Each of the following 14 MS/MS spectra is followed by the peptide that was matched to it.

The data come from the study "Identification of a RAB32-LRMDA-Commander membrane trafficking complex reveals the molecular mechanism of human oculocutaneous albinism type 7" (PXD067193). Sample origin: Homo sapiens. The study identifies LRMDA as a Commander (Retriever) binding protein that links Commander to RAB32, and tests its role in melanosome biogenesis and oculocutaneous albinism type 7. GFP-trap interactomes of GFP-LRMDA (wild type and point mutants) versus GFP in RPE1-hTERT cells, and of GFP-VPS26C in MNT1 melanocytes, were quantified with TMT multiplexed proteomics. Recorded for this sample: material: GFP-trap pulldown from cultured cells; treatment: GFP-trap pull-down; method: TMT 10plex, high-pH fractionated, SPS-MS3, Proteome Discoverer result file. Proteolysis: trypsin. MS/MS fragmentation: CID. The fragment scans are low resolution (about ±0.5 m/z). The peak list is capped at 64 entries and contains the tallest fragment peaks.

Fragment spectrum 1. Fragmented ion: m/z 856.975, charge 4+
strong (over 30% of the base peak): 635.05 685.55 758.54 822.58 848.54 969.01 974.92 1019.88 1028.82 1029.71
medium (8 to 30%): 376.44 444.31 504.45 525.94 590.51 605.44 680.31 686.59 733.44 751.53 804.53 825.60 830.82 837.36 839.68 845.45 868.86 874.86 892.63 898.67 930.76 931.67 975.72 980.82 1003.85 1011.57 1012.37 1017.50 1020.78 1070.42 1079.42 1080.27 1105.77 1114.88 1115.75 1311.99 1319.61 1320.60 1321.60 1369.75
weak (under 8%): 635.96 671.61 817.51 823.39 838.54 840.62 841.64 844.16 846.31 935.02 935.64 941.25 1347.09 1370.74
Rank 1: (tmt)-DVPPLSETEATPVPIK(tmt)DMEIAQTQK(tmt) (very strong)
PTMs: a TMT 6/10/11-plex tag on the N-terminus, a TMT 6/10/11-plex tag on K16 and a TMT 6/10/11-plex tag on K25 | Monoisotopic mass: 3423.8780 Da | Bond coverage: 12 of 24 | Protein: Microtubule-associated protein 4 (MAP4, P27816) | Location: 575-599 | Observed mass: 3423.871 Da | Residues the ladder does not order: D1-V2, P3-L5, S6-E9, P12-V13, P14-I15, K16-I20
Assigned peaks: 376.44 [y1] | 444.31 [b2] | 504.45 [y2] | 605.44 [y3] | 635.05 [b10^2] | 685.55 [b11^2] | 733.44 [y4] | 751.53 [b5] | 804.53 [y5] | 825.60 [y10^2] | 930.76 [y12^2] | 1019.88 [y14-H2O^2] | 1028.82 [y14^2] | 1070.42 [y15-H2O^2] | 1079.42 [y15^2] | 1114.88 [y16^2] | 1347.09 [b21^2] | 1369.75 [b11] | 1370.74 [b11 iso1]

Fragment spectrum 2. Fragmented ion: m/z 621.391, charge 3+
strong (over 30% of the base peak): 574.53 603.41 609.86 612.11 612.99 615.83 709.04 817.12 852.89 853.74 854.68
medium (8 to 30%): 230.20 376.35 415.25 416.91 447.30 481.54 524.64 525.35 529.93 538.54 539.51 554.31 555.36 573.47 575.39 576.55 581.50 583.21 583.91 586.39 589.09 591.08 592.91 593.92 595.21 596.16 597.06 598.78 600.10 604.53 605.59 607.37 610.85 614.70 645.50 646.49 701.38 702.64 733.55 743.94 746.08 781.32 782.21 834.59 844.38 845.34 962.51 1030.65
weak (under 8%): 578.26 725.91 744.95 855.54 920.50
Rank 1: (tmt)-AASLELSEVK(tmt)K(tmt) (strong)
PTMs: a TMT 6/10/11-plex tag on the N-terminus, a TMT 6/10/11-plex tag on K10 and a TMT 6/10/11-plex tag on K11 | Monoisotopic mass: 1861.1493 Da | Bond coverage: 7 of 10 | Protein: Golgin subfamily A member 3 (GOLGA3, Q08378) | Location: 1211-1221 | Observed mass: 1861.151 Da | Residues the ladder does not order: A1-A2, L4-E5, L6-S7
Assigned peaks: 376.35 [y1] | 416.91 [y3^2] | 481.54 [y4^2] | 554.31 [b4-H2O] | 581.50 [y6^2] | 615.83 [precursor-H2O^3] | 701.38 [b5] | 702.64 [y8^2] | 733.55 [y2] | 743.94 [b10^2] | 746.08 [y9^2] | 1030.65 [b8]

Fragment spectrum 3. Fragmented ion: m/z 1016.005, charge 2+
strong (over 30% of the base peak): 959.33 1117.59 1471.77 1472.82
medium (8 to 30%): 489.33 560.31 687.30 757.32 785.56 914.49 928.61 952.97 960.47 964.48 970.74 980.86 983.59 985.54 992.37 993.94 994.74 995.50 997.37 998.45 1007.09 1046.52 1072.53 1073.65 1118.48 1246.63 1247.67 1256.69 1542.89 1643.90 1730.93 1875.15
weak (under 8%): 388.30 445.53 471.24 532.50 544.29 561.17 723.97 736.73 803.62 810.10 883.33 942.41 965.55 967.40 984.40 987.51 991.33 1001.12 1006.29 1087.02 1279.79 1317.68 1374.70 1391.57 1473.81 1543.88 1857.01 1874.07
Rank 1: (tmt)-ASTAPGAEASPSPC(cam)ITER (very strong)
PTMs: a TMT 6/10/11-plex tag on the N-terminus and carbamidomethylation on C14 | Monoisotopic mass: 2029.9942 Da | Bond coverage: 12 of 17 | Protein: ADP-ribosylation factor-like protein 6-interacting protein 4 (ARL6IP4, Q66PJ3) | Location: 46-63 | Observed mass: 2029.995 Da | Residues the ladder does not order: P11-S12, P13-E17
Assigned peaks: 388.30 [b2] | 471.24 [b3-H2O] | 489.33 [b3] | 532.50 [a4] | 560.31 [b4] | 561.17 [b4 iso1] | 785.56 [b7] | 914.49 [b8] | 942.41 [y8-NH3] | 959.33 [y8] | 960.47 [y8 iso1] | 967.40 [b9-H2O] | 985.54 [b9] | 1007.09 [precursor-H2O^2] | 1046.52 [y9] | 1072.53 [b10] | 1073.65 [b10 iso1] | 1117.59 [y10] | 1118.48 [y10 iso1] | 1246.63 [y11] | 1247.67 [y11 iso1] | 1256.69 [b12] | 1317.68 [y12] | 1374.70 [y13] | 1471.77 [y14] | 1472.82 [y14 iso1] | 1542.89 [y15] | 1543.88 [y15 iso1] | 1643.90 [y16] | 1730.93 [y17] | 1857.01 [b17]

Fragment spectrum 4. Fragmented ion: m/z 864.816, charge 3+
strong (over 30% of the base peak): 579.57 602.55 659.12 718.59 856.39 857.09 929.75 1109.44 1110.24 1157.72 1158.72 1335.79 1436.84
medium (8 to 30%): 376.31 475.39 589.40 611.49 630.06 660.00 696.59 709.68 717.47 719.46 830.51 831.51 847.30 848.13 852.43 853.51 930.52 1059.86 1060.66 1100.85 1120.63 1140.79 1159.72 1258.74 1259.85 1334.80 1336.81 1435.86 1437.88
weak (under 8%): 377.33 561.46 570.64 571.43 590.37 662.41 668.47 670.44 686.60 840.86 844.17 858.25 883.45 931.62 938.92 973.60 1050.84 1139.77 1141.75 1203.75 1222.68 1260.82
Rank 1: (tmt)-FTPSPVDFTITPETLQNVK(tmt) (very strong)
PTMs: a TMT 6/10/11-plex tag on the N-terminus and a TMT 6/10/11-plex tag on K19 | Monoisotopic mass: 2591.4253 Da | Bond coverage: 12 of 18 | Protein: Vacuolar protein sorting-associated protein 26C (VPS26C, O14972) | Location: 150-168 | Observed mass: 2591.426 Da | Residues the ladder does not order: F1-S4, P5-D7, E13-T14
Assigned peaks: 376.31 [y1] | 475.39 [y2] | 579.57 [y8^2] | 589.40 [y3] | 590.37 [y3 iso1] | 602.55 [b9-H2O^2] | 611.49 [b9^2] | 630.06 [y9^2] | 659.12 [b10-H2O^2] | 662.41 [b4] | 686.60 [y10^2] | 709.68 [b11-H2O^2] | 717.47 [y4] | 718.59 [b11^2] | 830.51 [y5] | 929.75 [b15-H2O^2] | 973.60 [b7] | 1059.86 [b17^2] | 1060.66 [y7] | 1109.44 [b18^2] | 1120.63 [b8] | 1139.77 [y8-H2O] | 1157.72 [y8] | 1158.72 [y8 iso1] | 1258.74 [y9] | 1259.85 [y9 iso1] | 1334.80 [b10] | 1435.86 [b11]

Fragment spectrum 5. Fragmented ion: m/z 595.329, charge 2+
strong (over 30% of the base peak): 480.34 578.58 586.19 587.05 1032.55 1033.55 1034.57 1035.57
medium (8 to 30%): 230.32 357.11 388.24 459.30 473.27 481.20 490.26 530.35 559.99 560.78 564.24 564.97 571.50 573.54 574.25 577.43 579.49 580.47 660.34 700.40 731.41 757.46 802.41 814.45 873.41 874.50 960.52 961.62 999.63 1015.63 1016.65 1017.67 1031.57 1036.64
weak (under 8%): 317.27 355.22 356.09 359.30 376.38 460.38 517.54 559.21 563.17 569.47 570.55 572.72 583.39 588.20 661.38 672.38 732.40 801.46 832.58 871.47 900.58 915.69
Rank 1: (tmt)-SAAAGLGGGGSR (very strong)
PTMs: a TMT 6/10/11-plex tag on the N-terminus | Monoisotopic mass: 1188.6414 Da | Bond coverage: 9 of 11 | Protein: Oxysterol-binding protein-related protein 10 (OSBPL10, Q9BXB5) | Location: 44-55 | Observed mass: 1188.643 Da | Residues the ladder does not order: G5-L6, G10-S11
Assigned peaks: 317.27 [b1] | 359.30 [y4-NH3] | 376.38 [y4] | 388.24 [b2] | 459.30 [b3] | 460.38 [b3 iso1] | 490.26 [y6] | 530.35 [b4] | 569.47 [b5-H2O] | 586.19 [precursor-H2O^2] | 660.34 [y8] | 661.38 [y8 iso1] | 672.38 [a6] | 700.40 [b6] | 731.41 [y9] | 732.40 [y9 iso1] | 757.46 [b7] | 802.41 [y10] | 814.45 [b8] | 871.47 [b9] | 873.41 [y11] | 874.50 [y11 iso1] | 900.58 [a10] | 1015.63 [b11]

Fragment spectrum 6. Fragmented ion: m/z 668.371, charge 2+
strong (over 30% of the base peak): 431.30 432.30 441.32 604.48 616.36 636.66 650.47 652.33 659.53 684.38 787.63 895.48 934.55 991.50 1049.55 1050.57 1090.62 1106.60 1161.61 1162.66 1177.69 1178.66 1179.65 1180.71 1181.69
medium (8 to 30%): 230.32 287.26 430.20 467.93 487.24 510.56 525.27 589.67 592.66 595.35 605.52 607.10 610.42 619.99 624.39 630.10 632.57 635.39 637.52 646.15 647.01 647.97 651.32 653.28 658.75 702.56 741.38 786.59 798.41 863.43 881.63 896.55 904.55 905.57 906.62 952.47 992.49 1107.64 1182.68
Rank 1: (tmt)-GPGPGGPGGAGVAR (very strong)
PTMs: a TMT 6/10/11-plex tag on the N-terminus | Monoisotopic mass: 1334.7258 Da | Bond coverage: 11 of 13 | Protein: Neurogranin (NRGN, Q92686) | Location: 55-68 | Observed mass: 1334.727 Da | Residues the ladder does not order: P7-G9
Assigned peaks: 287.26 [b1] | 441.32 [b3] | 525.27 [y13^2] | 595.35 [b5] | 624.39 [a6] | 652.33 [b6] | 653.28 [b6 iso1] | 659.53 [precursor-H2O^2] | 684.38 [y8] | 741.38 [y9] | 798.41 [y10] | 863.43 [b9] | 895.48 [y11] | 896.55 [y11 iso1] | 934.55 [b10] | 952.47 [y12] | 991.50 [b11] | 992.49 [b11 iso1] | 1049.55 [y13] | 1050.57 [y13 iso1] | 1090.62 [b12] | 1161.61 [b13] | 1162.66 [b13 iso1]

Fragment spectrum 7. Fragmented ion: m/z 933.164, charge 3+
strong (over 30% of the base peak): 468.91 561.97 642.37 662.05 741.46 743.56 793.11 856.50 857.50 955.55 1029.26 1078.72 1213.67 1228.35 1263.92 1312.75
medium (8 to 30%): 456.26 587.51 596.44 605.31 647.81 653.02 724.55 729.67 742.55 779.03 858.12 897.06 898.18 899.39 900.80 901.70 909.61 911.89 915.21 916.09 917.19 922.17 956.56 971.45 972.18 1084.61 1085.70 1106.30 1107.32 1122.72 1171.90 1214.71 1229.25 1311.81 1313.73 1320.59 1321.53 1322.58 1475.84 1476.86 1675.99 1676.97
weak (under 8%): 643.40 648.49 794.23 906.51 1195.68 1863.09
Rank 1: (tmt)-K(tmt)HPDADSLYVEEVDVGEIAPR (very strong)
PTMs: a TMT 6/10/11-plex tag on the N-terminus and a TMT 6/10/11-plex tag on K1 | Monoisotopic mass: 2796.4700 Da | Bond coverage: 17 of 20 | Protein: Aminoacyl tRNA synthase complex-interacting multifunctional protein 1 (AIMP1, Q12904) | Location: 167-187 | Observed mass: 2796.470 Da | Residues the ladder does not order: P3-D4, A5-D6, P20-R21
Assigned peaks: 456.26 [y4] | 468.91 [b4^2] | 561.97 [b6^2] | 587.51 [b1] | 605.31 [b7^2] | 642.37 [y6] | 643.40 [y6 iso1] | 662.05 [b8^2] | 724.55 [b2] | 741.46 [y7] | 742.55 [y7 iso1] | 743.56 [b9^2] | 793.11 [b10^2] | 856.50 [y8] | 857.50 [b11^2] | 922.17 [b12^2] | 955.55 [y9] | 956.56 [y9 iso1] | 971.45 [b13^2] | 1029.26 [b14^2] | 1078.72 [b15^2] | 1084.61 [y10] | 1085.70 [y10 iso1] | 1106.30 [y20^2] | 1107.32 [b16^2] | 1122.72 [b6] | 1171.90 [b17^2] | 1195.68 [y11-H2O] | 1213.67 [y11] | 1214.71 [y11 iso1] | 1228.35 [b18^2] | 1263.92 [b19^2] | 1312.75 [y12] | 1313.73 [y12 iso1] | 1475.84 [y13] | 1476.86 [y13 iso1] | 1675.99 [y15] | 1676.97 [y15 iso1]

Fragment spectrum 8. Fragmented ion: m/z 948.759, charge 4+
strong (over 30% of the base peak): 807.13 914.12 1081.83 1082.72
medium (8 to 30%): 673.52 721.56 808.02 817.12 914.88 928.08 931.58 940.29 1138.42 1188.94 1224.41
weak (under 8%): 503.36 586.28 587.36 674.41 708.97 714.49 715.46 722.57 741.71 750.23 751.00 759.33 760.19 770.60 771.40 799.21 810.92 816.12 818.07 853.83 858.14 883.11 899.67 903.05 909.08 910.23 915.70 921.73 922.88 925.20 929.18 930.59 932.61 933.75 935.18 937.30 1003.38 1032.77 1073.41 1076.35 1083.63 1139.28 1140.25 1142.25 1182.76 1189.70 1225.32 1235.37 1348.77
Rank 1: (tmt)-ATTPASTANSDVATIPTDTPLK(tmt)EENEGFVK(tmt) (strong)
PTMs: a TMT 6/10/11-plex tag on the N-terminus, a TMT 6/10/11-plex tag on K22 and a TMT 6/10/11-plex tag on K30 | Monoisotopic mass: 3791.0085 Da | Bond coverage: 6 of 29 | Protein: C-Jun-amino-terminal kinase-interacting protein 4 (SPAG9, O60271) | Location: 274-303 | Observed mass: 3791.007 Da | Residues the ladder does not order: A1-T3, P4-A8, N9-V12, P16-K30
Assigned peaks: 503.36 [b3] | 673.52 [b12^2] | 721.56 [y15^3] | 807.13 [b15-H2O^2] | 930.59 [b8] | 1081.83 [y15^2] | 1138.42 [y16^2] | 1188.94 [y17^2] | 1224.41 [y18^2]

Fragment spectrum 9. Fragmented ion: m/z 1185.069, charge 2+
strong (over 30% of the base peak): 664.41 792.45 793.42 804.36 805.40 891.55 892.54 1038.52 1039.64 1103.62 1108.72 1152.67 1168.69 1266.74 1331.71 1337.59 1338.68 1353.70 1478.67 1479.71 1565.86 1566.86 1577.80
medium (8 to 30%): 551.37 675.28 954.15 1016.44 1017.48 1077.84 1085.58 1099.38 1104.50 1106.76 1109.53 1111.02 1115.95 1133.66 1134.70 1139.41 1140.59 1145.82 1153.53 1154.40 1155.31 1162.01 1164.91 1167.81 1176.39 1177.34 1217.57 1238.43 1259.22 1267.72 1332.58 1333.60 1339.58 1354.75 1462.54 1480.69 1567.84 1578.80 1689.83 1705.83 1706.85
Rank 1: (tmt)-SSFLQVFNNSPDESSYYR (very strong)
PTMs: a TMT 6/10/11-plex tag on the N-terminus | Monoisotopic mass: 2368.1174 Da | Bond coverage: 10 of 17 | Protein: Protein transport protein Sec23A (SEC23A, Q15436) | Location: 587-604 | Observed mass: 2368.123 Da | Residues the ladder does not order: S1-F3, P11-D12, S14-R18
Assigned peaks: 551.37 [b3] | 664.41 [b4] | 675.28 [y5] | 792.45 [b5] | 793.42 [b5 iso1] | 804.36 [y6] | 805.40 [y6 iso1] | 891.55 [b6] | 892.54 [b6 iso1] | 1016.44 [y8] | 1038.52 [b7] | 1103.62 [y9] | 1104.50 [y9 iso1] | 1152.67 [b8] | 1153.53 [b8 iso1] | 1176.39 [precursor-H2O^2] | 1217.57 [y10] | 1266.74 [b9] | 1267.72 [b9 iso1] | 1331.71 [y11] | 1332.58 [y11 iso1] | 1353.70 [b10] | 1354.75 [b10 iso1] | 1478.67 [y12] | 1479.71 [y12 iso1] | 1565.86 [b12] | 1566.86 [b12 iso1] | 1577.80 [y13] | 1578.80 [y13 iso1] | 1705.83 [y14]

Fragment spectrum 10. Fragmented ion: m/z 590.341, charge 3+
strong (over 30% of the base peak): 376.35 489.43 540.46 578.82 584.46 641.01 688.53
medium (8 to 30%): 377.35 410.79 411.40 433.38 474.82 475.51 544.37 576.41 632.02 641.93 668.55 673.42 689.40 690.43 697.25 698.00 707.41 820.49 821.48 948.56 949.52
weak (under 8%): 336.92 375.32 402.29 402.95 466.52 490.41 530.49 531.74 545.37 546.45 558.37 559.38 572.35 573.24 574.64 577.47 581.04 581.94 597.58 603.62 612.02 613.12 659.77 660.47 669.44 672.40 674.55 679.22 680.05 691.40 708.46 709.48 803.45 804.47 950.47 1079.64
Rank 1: (tmt)-NSLYLQMNSLK(tmt) (very strong)
PTMs: a TMT 6/10/11-plex tag on the N-terminus and a TMT 6/10/11-plex tag on K11 | Monoisotopic mass: 1767.9959 Da | Bond coverage: 8 of 10 | Protein: Immunoglobulin heavy variable 3-72 (IGHV3-72, A0A0B4J1Y9) | Location: 98-108 | Observed mass: 1768.001 Da | Residues the ladder does not order: N1-L3
Assigned peaks: 376.35 [y1] | 377.35 [y1 iso1] | 410.79 [b5^2] | 411.40 [y5^2] | 474.82 [b6^2] | 475.51 [y6^2] | 489.43 [y2] | 490.41 [y2 iso1] | 540.46 [b7^2] | 544.37 [b3] | 545.37 [b3 iso1] | 558.37 [y3-H2O] | 576.41 [y3] | 577.47 [y3 iso1] | 584.46 [precursor-H2O^3] | 632.02 [b9-H2O^2] | 641.01 [b9^2] | 672.40 [y4-H2O] | 673.42 [y4-NH3] | 674.55 [y4-NH3 iso1] | 688.53 [b10-H2O^2] | 690.43 [y4] | 691.40 [y4 iso1] | 697.25 [b10^2] | 707.41 [b4] | 708.46 [b4 iso1] | 804.47 [y5-NH3] | 820.49 [b5] | 948.56 [b6] | 1079.64 [b7]

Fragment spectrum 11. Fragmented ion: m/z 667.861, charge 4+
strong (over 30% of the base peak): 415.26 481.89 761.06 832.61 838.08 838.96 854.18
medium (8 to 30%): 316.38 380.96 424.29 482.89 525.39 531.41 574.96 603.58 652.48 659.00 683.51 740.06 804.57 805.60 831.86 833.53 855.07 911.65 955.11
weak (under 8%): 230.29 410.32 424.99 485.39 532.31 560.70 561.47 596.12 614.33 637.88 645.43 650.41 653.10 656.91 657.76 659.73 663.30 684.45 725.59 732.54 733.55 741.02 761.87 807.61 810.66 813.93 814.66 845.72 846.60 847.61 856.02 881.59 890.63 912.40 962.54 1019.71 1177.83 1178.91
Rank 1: (tmt)-K(tmt)MEDSVGC(cam)LETAEEVK(tmt)R (very strong)
PTMs: a TMT 6/10/11-plex tag on the N-terminus, a TMT 6/10/11-plex tag on K1, carbamidomethylation on C8 and a TMT 6/10/11-plex tag on K16 | Monoisotopic mass: 2667.4180 Da | Bond coverage: 11 of 16 | Protein: Myosin-9 (MYH9, P35579) | Location: 1372-1388 | Observed mass: 2667.415 Da | Residues the ladder does not order: K1-E3, T11-A12, V15-R17
Assigned peaks: 316.38 [y3^2] | 380.96 [y4^2] | 424.29 [b3^2] | 481.89 [b4^2] | 525.39 [b5^2] | 531.41 [y7^2] | 574.96 [b6^2] | 596.12 [y8^2] | 603.58 [b7^2] | 652.48 [y9^2] | 683.51 [b8^2] | 732.54 [y10^2] | 740.06 [b9^2] | 761.06 [y11^2] | 804.57 [b10^2] | 810.66 [y12^2] | 847.61 [b3] | 854.18 [y13^2] | 890.63 [b12^2] | 911.65 [y14^2] | 955.11 [b13^2] | 962.54 [b4] | 1019.71 [b14^2]

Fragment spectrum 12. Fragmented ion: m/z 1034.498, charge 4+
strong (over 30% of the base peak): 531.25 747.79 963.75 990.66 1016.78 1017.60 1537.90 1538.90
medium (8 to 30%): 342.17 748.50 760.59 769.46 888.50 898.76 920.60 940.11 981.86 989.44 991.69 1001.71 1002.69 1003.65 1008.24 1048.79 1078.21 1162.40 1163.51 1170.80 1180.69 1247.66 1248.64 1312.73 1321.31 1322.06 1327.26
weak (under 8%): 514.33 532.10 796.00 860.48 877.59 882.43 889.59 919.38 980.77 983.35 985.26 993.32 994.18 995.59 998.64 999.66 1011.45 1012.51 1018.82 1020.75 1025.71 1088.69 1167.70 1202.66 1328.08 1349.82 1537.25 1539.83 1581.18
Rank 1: (tmt)-SGNMIQSANDK(tmt)NFDDEDSVDGNRPSSASSTSSK(tmt) (strong)
PTMs: a TMT 6/10/11-plex tag on the N-terminus, a TMT 6/10/11-plex tag on K11 and a TMT 6/10/11-plex tag on K33 | Monoisotopic mass: 4133.9652 Da | Bond coverage: 9 of 32 | Protein: CLIP-associating protein 1 (CLASP1, Q7Z460) | Location: 229-261 | Observed mass: 4133.963 Da | Residues the ladder does not order: S1-Q6, S7-D10, K11-D14, E16-D17, S18-D20, N22-R23, P24-S25, S26-K33
Assigned peaks: 747.79 [y13^2] | 860.48 [b6] | 898.76 [y16^2] | 963.75 [y23^3] | 983.35 [y8] | 1011.45 [y18-H2O^2] | 1020.75 [y18^2] | 1048.79 [b15^2] | 1078.21 [y19^2] | 1162.40 [b29^3 or b17-NH3^2] | 1167.70 [y10] | 1170.80 [b17^2] | 1247.66 [b10] | 1248.64 [b10 iso1] | 1321.31 [b20^2] | 1349.82 [b21^2]

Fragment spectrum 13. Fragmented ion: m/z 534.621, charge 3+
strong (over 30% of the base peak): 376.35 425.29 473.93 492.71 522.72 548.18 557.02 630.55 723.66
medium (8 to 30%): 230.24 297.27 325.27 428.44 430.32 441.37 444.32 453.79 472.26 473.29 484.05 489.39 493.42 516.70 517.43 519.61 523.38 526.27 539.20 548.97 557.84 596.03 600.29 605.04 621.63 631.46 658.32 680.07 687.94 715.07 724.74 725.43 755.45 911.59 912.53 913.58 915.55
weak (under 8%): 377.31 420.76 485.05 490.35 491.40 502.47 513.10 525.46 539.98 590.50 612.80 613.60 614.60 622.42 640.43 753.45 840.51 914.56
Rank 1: (tmt)-YISC(cam)AEC(cam)LK(tmt) (strong)
PTMs: a TMT 6/10/11-plex tag on the N-terminus, carbamidomethylation on C4, carbamidomethylation on C7 and a TMT 6/10/11-plex tag on K9 | Monoisotopic mass: 1600.8359 Da | Bond coverage: 4 of 8 | Protein: Integrin beta-2 (ITGB2, P05107) | Location: 625-633 | Observed mass: 1600.841 Da | Residues the ladder does not order: Y1-C4, A5-E6
Assigned peaks: 325.27 [y3^2] | 376.35 [y1] | 425.29 [y5^2] | 472.26 [y2-NH3] | 489.39 [y2] | 490.35 [y2 iso1] | 557.02 [b7^2] | 753.45 [b4]

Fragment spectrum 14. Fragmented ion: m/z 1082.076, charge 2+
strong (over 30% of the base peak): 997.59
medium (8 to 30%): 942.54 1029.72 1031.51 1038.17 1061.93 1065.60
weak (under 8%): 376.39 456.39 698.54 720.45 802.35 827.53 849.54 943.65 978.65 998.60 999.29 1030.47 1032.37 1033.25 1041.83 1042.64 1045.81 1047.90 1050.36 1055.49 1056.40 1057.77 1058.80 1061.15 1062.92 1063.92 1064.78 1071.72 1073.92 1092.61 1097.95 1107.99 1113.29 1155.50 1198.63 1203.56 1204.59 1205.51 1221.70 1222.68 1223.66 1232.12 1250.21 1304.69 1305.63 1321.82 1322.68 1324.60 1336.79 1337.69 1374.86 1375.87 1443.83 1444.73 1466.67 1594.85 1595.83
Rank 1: (tmt)-LLLEEDENEESGSIK(tmt) (strong)
PTMs: a TMT 6/10/11-plex tag on the N-terminus and a TMT 6/10/11-plex tag on K15 | Monoisotopic mass: 2162.1360 Da | Bond coverage: 10 of 14 | Protein: DnaJ homolog subfamily C member 13 (DNAJC13, O75165) | Location: 834-848 | Observed mass: 2162.137 Da | Residues the ladder does not order: L1-L2, S11-I14
Assigned peaks: 376.39 [y1] | 456.39 [b2] | 698.54 [b4] | 720.45 [y5] | 827.53 [b5] | 849.54 [y6] | 942.54 [b6] | 943.65 [b6 iso1] | 978.65 [y7] | 1071.72 [b7] | 1092.61 [y8] | 1204.59 [y9-NH3] | 1205.51 [y9-NH3 iso1] | 1221.70 [y9] | 1222.68 [y9 iso1] | 1336.79 [y10] | 1337.69 [y10 iso1] | 1443.83 [b10] | 1444.73 [b10 iso1] | 1594.85 [y12]